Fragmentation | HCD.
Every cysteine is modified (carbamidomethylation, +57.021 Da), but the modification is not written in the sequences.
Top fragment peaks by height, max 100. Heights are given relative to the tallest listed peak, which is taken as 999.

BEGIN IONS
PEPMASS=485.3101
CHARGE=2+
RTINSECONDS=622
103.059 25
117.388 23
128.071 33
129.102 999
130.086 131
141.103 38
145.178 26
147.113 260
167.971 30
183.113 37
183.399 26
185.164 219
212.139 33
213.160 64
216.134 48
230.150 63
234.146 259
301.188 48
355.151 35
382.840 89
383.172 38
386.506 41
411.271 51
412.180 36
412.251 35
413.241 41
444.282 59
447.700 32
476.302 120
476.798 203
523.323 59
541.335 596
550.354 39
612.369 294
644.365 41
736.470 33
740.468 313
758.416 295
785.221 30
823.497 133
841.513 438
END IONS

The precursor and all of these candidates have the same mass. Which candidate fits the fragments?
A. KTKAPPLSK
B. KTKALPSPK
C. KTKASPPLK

The answer is A, KTKAPPLSK. Compare the matched b and y ions: 11 for A, 8 for B and 8 for C.

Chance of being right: 99%
What each peak is: 129.102 = y1-18; 130.086 = y1-17; 147.113 = y1; 212.139 = b2-18; 216.134 = y2-18; 230.150 = b2; 234.146 = y2; 301.188 = int(TKA); 411.271 = b4-18; 412.251 = b8^2; 444.282 = y4; 476.302 = precursor-18^2; 476.798 = precursor-17^2; 523.323 = y5-18; 541.335 = y5; 612.369 = y6; 736.470 = b7; 740.468 = y7; 823.497 = b8; 841.513 = y8